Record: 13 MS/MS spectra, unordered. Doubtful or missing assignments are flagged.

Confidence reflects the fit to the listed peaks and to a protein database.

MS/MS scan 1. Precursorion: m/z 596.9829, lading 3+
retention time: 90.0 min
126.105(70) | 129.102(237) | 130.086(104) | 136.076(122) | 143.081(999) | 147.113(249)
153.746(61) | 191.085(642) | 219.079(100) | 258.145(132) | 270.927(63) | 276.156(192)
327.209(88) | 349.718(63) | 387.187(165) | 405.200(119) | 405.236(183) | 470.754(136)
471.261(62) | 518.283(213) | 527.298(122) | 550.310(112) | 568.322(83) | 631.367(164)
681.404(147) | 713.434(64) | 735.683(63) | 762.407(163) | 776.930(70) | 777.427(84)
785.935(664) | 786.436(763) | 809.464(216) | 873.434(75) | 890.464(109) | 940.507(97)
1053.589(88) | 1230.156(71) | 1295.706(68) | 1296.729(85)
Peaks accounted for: 147.113 -> y1 +K; 276.156 -> y2 +E; 405.200 -> y3 +E; 518.283 -> y4 +L; 631.367 -> y5 +L; 762.407 -> y6 +M; 890.464 -> y7 +Q; 785.935 -> y14^2; 219.079 -> b2 +SM; 129.102 -> y1-18; 130.086 -> y1-17; 258.145 -> y2-18; 387.187 -> y3-18; 873.434 -> y7-17; 776.930 -> y14-18^2; 777.427 -> y14-17^2; 191.085 -> a2; 568.322 -> int(PGRGVT); 786.436 -> y14^2 M+1
Putative peptide: SMPGRGVTLQMLLEEK
Estimated confidence: 99%
Mods: none; Explained intensity: 59%; Taxon: Trichoplusia ni; Observed mass: 1787.927 Da

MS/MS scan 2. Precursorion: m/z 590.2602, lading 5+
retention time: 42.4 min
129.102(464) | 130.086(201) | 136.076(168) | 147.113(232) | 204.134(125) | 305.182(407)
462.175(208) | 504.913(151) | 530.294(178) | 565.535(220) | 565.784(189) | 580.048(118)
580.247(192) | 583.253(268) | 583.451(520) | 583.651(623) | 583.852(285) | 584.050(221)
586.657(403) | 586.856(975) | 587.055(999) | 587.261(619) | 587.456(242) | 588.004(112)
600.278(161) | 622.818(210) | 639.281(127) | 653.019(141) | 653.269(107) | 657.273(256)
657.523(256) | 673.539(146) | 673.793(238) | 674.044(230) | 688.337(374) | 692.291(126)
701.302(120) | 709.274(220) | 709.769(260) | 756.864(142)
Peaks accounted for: 147.113 -> y1 +K; 204.134 -> y2 +G; 305.182 -> y3 +T; 622.818 -> y10^2; 688.337 -> y11^2 +M; 756.864 -> y12^2 +H; 504.913 -> y12^3; 129.102 -> y1-18; 130.086 -> y1-17; 462.175 -> b7-17^2; 709.274 -> b11-18^2; 709.769 -> b11-17^2; 586.657 -> precursor-18^5; 586.856 -> precursor-17^5; 136.076 -> immonium Y; 587.055 -> precursor-17^5 M+1; 587.261 -> precursor-17^5 M+2; 587.456 -> precursor-17^5 M+3
Putative peptide: QQHDRC[+57.0215]DYSMNHMVRKYDYDTGK
Estimated confidence: 90%
Mods: carbamidomethylation on C6; Explained intensity: 57%; Taxon: Trichoplusia ni; Observed mass: 2946.265 Da

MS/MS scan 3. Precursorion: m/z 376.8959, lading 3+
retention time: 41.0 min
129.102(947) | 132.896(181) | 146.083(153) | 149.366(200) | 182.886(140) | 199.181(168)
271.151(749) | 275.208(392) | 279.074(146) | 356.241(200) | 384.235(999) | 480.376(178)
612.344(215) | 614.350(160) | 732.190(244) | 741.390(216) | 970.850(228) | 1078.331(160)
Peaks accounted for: 275.208 -> y2 +KK; 271.151 -> b2 +NR; 384.235 -> b3 +L; 612.344 -> b5 +ID; 741.390 -> b6 +E; 129.102 -> y1-18; 614.350 -> y5-18; 356.241 -> a3
Putative peptide: NRLIDEIKK
Estimated confidence: 90%
Mods: none; Explained intensity: 68%; Taxon: Trichoplusia ni; Observed mass: 1127.666 Da

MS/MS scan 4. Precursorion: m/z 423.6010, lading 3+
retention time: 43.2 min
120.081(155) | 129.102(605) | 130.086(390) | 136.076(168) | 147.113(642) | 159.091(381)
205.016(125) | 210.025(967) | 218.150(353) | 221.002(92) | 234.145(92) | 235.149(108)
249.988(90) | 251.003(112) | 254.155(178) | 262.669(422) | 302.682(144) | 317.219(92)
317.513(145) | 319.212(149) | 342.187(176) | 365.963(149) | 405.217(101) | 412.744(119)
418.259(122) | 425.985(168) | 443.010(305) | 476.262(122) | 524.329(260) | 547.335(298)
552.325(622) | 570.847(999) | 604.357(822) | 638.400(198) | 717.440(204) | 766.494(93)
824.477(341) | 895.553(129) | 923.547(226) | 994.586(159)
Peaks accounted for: 147.113 -> y1 +K; 218.150 -> y2 +A; 317.219 -> y3 +V; 570.847 -> y10^2; 766.494 -> b7; 129.102 -> y1-18; 130.086 -> y1-17; 638.400 -> int(PTRAVI); 159.091 -> immonium W
Putative peptide: KPTRAVIWVAK
Estimated confidence: 85%
Mods: none; Explained intensity: 34%; Taxon: Trichoplusia ni; Observed mass: 1267.781 Da

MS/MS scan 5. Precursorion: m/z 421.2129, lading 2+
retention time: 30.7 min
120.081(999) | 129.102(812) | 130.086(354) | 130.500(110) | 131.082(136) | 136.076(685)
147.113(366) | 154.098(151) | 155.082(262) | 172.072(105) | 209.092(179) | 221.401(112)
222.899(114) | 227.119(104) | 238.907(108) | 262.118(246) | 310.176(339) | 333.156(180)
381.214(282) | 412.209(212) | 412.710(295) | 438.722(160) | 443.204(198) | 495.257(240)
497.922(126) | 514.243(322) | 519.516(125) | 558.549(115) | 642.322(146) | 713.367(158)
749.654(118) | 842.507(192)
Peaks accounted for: 147.113 -> y1 +K; 310.176 -> y2 +Y; 381.214 -> y3 +A; 495.257 -> y4 +N; 642.322 -> y5 +F; 713.367 -> y6 +A; 129.102 -> y1-18; 130.086 -> y1-17; 443.204 -> b4-18; 514.243 -> b5-18; 412.209 -> precursor-18^2; 262.118 -> int(FN); 333.156 -> int(AFN); 120.081 -> immonium F; 136.076 -> immonium Y
Putative peptide: QAFNAYK
Estimated confidence: 98%
Mods: none; Explained intensity: 69%; Taxon: Trichoplusia ni; Observed mass: 840.411 Da

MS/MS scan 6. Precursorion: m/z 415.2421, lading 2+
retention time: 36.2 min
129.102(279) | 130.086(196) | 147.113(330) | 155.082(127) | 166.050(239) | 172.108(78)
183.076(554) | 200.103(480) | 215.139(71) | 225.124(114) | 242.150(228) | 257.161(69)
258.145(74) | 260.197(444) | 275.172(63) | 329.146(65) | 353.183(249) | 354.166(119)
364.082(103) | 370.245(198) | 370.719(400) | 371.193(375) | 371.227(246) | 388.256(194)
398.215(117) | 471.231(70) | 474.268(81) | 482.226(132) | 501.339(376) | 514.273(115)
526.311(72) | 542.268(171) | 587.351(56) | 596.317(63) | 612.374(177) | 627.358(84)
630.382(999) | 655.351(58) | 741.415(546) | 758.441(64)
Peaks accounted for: 147.113 -> y1 +K; 260.197 -> y2 +L; 388.256 -> y3 +Q; 501.339 -> y4 +L; 630.382 -> y5 +E; 758.441 -> y6 +Q; 200.103 -> b2 +AQ; 329.146 -> b3 +E; 129.102 -> y1-18; 130.086 -> y1-17; 370.245 -> y3-18; 371.227 -> y3-17; 612.374 -> y5-18; 741.415 -> y6-17; 370.719 -> y6-18^2; 183.076 -> b2-17; 172.108 -> a2; 242.150 -> int(LQ); 353.183 -> int(QEL-18); 371.193 -> int(QEL)
Putative peptide: AQELQLK
Estimated confidence: 95%
Mods: none; Explained intensity: 76%; Taxon: Trichoplusia ni; Observed mass: 828.470 Da

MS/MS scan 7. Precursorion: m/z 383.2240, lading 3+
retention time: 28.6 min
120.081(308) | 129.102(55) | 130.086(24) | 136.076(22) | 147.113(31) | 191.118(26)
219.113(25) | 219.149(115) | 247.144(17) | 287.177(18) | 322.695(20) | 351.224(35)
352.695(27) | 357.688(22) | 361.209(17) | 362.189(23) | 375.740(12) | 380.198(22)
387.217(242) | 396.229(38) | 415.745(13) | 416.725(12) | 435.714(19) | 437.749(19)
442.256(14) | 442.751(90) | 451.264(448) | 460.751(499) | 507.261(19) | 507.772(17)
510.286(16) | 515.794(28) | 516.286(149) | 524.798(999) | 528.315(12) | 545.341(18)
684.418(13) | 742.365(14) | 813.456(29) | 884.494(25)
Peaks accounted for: 147.113 -> y1 +K; 545.341 -> y4 +IRE; 351.224 -> y5^2 +R; 415.745 -> y6^2 +E; 451.264 -> y7^2 +A; 524.798 -> y8^2 +F; 247.144 -> b2 +VF; 129.102 -> y1-18; 130.086 -> y1-17; 528.315 -> y4-17; 684.418 -> y5-17; 813.456 -> y6-17; 884.494 -> y7-17; 442.256 -> y7-18^2; 442.751 -> y7-17^2; 515.794 -> y8-18^2; 516.286 -> y8-17^2; 219.149 -> a2; 191.118 -> int(FA-28); 219.113 -> int(FA); 120.081 -> immonium F
Putative peptide: VFAERIREK
Estimated confidence: 99%
Mods: none; Explained intensity: 70%; Taxon: Trichoplusia ni; Observed mass: 1146.650 Da

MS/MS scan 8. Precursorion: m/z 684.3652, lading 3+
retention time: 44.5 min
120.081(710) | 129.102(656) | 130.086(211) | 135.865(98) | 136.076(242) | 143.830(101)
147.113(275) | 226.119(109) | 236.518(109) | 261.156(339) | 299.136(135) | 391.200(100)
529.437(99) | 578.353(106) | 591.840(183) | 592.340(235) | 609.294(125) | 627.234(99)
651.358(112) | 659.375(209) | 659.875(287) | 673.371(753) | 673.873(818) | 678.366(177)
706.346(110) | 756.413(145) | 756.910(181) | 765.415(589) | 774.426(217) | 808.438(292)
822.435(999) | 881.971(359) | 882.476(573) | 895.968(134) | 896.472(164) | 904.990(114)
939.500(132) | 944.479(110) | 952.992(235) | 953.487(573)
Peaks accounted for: 147.113 -> y1 +K; 261.156 -> y2 +N; 609.294 -> y5 +SNF; 706.346 -> y6 +P; 591.840 -> b11^2; 673.371 -> b12^2 +Y; 765.415 -> b14^2 +PS; 822.435 -> b15^2 +N; 895.968 -> b16^2 +F; 952.992 -> b17^2 +N; 129.102 -> y1-18; 130.086 -> y1-17; 391.200 -> y3-17; 756.413 -> b14-18^2; 944.479 -> b17-17^2; 678.366 -> precursor-18^3; 299.136 -> int(PSN); 120.081 -> immonium F; 136.076 -> immonium Y; 592.340 -> b11^2 M+1; 673.873 -> b12^2 M+1; 756.910 -> b14-18^2 M+1; 896.472 -> b16^2 M+1
Putative peptide: LTRARNNVVGTYPSNFNK
Estimated confidence: 90%
Mods: none; Explained intensity: 68%; Taxon: Trichoplusia ni; Observed mass: 2050.074 Da

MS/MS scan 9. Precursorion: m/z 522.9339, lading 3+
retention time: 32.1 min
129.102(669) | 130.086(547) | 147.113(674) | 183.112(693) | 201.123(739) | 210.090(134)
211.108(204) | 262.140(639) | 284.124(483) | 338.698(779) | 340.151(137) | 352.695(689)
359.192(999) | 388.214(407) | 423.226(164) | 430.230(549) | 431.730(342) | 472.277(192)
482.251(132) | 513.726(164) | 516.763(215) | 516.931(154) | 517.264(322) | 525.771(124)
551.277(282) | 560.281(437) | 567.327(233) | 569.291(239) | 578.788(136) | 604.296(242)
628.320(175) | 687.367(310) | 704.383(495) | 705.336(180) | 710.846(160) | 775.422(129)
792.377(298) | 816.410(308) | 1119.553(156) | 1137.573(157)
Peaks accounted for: nothing assigned
Putative peptide: no confident match
Observed mass: 1565.780 Da

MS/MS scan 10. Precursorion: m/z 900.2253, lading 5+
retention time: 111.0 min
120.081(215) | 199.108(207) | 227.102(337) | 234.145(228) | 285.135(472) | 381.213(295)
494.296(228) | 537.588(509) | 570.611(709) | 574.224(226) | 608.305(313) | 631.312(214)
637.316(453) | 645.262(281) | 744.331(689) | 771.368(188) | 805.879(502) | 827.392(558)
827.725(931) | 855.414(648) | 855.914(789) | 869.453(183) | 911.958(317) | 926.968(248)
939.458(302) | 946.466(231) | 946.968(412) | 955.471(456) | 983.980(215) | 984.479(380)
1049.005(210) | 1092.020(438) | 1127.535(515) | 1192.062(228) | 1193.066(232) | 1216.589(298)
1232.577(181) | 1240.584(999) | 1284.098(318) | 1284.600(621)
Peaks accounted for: nothing assigned
Putative peptide: none found
Observed mass: 4496.090 Da

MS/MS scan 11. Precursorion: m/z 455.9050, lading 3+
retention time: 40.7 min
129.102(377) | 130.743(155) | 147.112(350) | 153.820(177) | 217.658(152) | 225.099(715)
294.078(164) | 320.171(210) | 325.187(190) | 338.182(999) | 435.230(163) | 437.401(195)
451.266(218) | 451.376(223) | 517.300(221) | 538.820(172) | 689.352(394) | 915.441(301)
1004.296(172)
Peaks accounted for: 147.112 -> y1 +K; 517.300 -> y4 +QEI; 689.352 -> y6 +GD; 915.441 -> y8 +PE; 338.182 -> b3 +ISH; 451.266 -> b4 +L; 129.102 -> y1-18; 320.171 -> b3-18; 225.099 -> int(SH)
Putative peptide: ISHLPEGDQEIK
Estimated confidence: 90%
Mods: none; Explained intensity: 68%; Taxon: Trichoplusia ni; Observed mass: 1364.693 Da

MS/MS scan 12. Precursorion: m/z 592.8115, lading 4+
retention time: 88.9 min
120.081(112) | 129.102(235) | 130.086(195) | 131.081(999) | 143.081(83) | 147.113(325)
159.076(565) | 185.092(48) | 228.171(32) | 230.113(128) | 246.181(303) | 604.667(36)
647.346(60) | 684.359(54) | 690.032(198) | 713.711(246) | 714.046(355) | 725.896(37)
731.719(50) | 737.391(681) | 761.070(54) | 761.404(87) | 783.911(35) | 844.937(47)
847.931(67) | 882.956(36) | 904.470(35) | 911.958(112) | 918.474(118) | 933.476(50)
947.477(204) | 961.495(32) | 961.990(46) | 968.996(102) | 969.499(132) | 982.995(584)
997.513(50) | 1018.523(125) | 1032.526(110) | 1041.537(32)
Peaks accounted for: 147.113 -> y1 +K; 246.181 -> y2 +V; 647.346 -> y16^3; 690.032 -> y17^3 +Q; 713.711 -> y18^3 +A; 737.391 -> y19^3 +A; 761.070 -> y20^3 +A; 159.076 -> b2 +SA; 230.113 -> b3 +A; 997.513 -> b18^2; 129.102 -> y1-18; 130.086 -> y1-17; 228.171 -> y2-18; 131.081 -> a2; 143.081 -> int(AA); 120.081 -> immonium F; 714.046 -> y18^3 M+1; 761.404 -> y20^3 M+1
Putative peptide: SAAAQEDRFSALQRLTTFEVK
Estimated confidence: 90%
Mods: none; Explained intensity: 69%; Taxon: Trichoplusia ni; Observed mass: 2367.217 Da

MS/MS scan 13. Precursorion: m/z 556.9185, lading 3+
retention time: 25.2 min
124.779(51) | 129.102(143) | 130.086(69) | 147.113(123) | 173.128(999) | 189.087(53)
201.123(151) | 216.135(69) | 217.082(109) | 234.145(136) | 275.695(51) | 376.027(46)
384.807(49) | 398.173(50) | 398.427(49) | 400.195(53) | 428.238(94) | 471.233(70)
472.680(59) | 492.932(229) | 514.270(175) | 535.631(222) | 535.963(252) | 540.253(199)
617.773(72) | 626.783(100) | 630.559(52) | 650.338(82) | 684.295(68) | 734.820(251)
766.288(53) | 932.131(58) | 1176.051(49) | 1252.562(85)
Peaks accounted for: 147.113 -> y1 +K; 234.145 -> y2 +S; 650.338 -> y6; 1252.562 -> y11; 626.783 -> y11^2; 684.295 -> y12^2 +D; 734.820 -> y13^2 +T; 201.123 -> b2 +TV; 129.102 -> y1-18; 130.086 -> y1-17; 216.135 -> y2-18; 617.773 -> y11-18^2; 173.128 -> a2; 189.087 -> int(ST); 217.082 -> int(TD)
Putative peptide: TVTDEDDDKDSTLSK
Estimated confidence: 90%
Mods: none; Explained intensity: 57%; Observed mass: 1667.734 Da

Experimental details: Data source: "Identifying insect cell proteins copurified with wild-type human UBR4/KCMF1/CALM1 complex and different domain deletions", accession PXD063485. The sample was prepared from Trichoplusia ni. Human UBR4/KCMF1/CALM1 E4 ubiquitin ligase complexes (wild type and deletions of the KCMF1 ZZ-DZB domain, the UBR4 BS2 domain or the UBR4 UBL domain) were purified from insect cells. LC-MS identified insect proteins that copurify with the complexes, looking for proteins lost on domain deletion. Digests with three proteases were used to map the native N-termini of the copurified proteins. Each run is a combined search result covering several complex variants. Sample details: strain: High Five cells; material: purified recombinant human UBR4/KCMF1/CALM1 complex with copurified insect proteins; extract: HisTrap affinity and size-exclusion purification. Peptides were produced with trypsin as the protease. Spectra from Orbitrap Exploris 480, fragmentation method HCD.